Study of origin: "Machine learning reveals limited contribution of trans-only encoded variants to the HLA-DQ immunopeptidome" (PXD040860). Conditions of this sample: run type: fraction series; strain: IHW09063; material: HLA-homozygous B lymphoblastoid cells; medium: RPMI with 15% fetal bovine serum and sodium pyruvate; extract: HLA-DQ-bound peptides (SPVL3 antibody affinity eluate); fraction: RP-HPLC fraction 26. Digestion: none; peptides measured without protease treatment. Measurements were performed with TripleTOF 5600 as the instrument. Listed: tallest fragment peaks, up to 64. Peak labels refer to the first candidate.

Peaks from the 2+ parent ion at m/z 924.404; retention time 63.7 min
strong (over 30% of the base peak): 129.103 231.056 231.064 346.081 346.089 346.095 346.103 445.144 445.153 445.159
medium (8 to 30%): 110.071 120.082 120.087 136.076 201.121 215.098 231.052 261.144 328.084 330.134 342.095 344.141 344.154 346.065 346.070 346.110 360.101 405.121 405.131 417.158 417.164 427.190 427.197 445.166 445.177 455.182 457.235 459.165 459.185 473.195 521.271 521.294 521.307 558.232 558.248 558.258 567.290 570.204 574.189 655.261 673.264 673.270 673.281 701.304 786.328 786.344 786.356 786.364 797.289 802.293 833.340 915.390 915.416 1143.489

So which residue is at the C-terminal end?
E, glutamate.

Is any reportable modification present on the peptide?
No modification to report.

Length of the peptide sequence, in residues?
16 amino acid residues.

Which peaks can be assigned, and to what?
231.06 b2
261.14 y2
328.08 b3-H2O
330.13 internal DDV
346.09 b3
417.16 a4
445.16 b4
457.24 y4-H2O
558.25 b5
655.26 b6-H2O
673.27 b6
786.36 b7
915.39 b8

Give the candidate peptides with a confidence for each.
{"DDDVIDIEDDLDDVIE": 0.99}

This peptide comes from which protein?
Calnexin (CANX, P27824), residues 25 to 40.